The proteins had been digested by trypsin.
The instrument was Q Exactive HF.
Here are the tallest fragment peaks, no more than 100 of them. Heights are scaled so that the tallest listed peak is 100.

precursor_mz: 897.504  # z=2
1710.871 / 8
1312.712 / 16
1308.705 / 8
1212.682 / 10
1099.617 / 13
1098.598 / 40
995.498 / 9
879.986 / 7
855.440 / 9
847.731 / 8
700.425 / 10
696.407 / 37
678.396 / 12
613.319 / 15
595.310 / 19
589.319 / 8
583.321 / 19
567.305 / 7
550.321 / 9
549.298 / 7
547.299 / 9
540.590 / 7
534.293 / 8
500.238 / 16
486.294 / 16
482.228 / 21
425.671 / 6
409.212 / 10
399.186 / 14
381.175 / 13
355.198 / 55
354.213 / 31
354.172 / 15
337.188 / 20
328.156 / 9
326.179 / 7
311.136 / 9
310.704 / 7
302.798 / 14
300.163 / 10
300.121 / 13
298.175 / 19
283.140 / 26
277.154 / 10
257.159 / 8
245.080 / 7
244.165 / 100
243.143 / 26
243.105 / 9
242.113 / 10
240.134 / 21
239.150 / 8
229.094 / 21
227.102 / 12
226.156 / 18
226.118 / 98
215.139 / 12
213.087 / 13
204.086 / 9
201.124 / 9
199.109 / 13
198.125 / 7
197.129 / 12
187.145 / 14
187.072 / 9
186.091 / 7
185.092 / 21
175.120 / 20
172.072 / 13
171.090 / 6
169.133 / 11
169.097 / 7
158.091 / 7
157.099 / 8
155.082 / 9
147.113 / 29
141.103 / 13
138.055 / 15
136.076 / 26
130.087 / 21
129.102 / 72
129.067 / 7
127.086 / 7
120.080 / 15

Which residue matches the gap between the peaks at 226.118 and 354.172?
A difference of 128.054 is observed; it matches glutamine (Q), residue mass 128.059.

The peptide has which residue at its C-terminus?
K, that is, lysine.

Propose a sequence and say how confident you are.
AGPQKTLPDSVTIIEPK
Probability: 0.99

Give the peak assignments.
129.067 is b2+; 129.102 is y1-H2O+; 130.087 is y1-NH3+; 147.113 is y1+; 198.125 is a3+; 226.118 is b3+; 226.156 is y2-H2O+; 244.165 is y2+; 283.140 is internal GPQ; 300.121 is internal PDS; 326.179 is a4+; 354.172 is b4+; 354.213 is internal PQK; 355.198 is y3-H2O+; 399.186 is internal PDSV; 486.294 is y4+; 500.238 is internal PDSVT; 583.321 is b6+; 589.319 is b12-H2O++; 613.319 is internal PDSVTI; 678.396 is b7-H2O+; 696.407 is b7+; 700.425 is y6+; 995.498 is b10+; 1098.598 is y10+; 1308.705 is b13+; 1312.712 is y12+

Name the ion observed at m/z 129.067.
The ion b2+ gives the peak at m/z 129.067; it corresponds to the first 2 residues (AG), charge 1+.

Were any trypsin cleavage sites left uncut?
1 altogether: after K5.

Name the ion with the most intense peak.
m/z 244.165 is labelled y2+, which refers to the last 2 residues (PK), charge 1+.

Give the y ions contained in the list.
y1, y2, y4, y6, y10 and y12.